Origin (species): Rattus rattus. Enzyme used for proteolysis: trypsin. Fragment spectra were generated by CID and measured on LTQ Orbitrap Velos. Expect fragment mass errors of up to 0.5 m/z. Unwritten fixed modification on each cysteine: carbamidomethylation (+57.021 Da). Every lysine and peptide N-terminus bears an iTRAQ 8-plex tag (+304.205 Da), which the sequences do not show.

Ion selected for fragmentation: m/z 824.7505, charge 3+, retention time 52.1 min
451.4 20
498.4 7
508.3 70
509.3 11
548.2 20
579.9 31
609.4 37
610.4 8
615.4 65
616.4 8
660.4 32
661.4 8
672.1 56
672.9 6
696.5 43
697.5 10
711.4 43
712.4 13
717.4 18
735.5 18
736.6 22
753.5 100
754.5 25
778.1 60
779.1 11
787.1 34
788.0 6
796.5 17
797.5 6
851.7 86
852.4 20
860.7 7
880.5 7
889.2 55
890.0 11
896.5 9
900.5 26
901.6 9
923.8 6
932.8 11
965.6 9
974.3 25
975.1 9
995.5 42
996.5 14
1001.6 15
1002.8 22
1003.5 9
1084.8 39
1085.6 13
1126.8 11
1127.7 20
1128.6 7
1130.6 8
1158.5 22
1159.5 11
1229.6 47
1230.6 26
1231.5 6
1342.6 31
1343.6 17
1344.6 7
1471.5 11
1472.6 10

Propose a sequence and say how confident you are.
1. M(ox)EEGEVYAIETFGSTGK (prob. 99%)

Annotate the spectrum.
451.4 -> y1+, 498.4 -> b6++, 508.3 -> y2+, 509.3 -> y2+ isotope, 579.9 -> b7++, 609.4 -> y3+, 610.4 -> y3+ isotope, 615.4 -> b8++, 672.1 -> b9++, 696.5 -> y4+, 697.5 -> y4+ isotope, 735.5 -> y5-H2O+, 736.6 -> b10++, 753.5 -> y5+, 754.5 -> y5+ isotope, 778.1 -> b11-H2O++, 787.1 -> b11++, 851.7 -> b12-H2O++, 860.7 -> b12++, 889.2 -> b13++, 896.5 -> b5+, 900.5 -> y6+, 901.6 -> y6+ isotope, 932.8 -> b14++, 995.5 -> b6+, 996.5 -> b6+ isotope, 1001.6 -> y7+, 1130.6 -> y8+, 1158.5 -> b7+, 1159.5 -> b7+ isotope, 1229.6 -> b8+, 1230.6 -> b8+ isotope, 1342.6 -> b9+, 1343.6 -> b9+ isotope

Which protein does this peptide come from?
Methionine aminopeptidase 2 (Metap2, P38062, Rattus norvegicus), residues 355 to 371; it is shared, with other genes numbering 1.

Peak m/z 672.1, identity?
m/z 672.1, ion b9++, the first 9 residues (MEEGEVYAI), charge 2+.

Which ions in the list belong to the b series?
b5, b6, b7, b8, b9, b10, b11, b12, b13 and b14.

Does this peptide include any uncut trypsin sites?
No missed sites.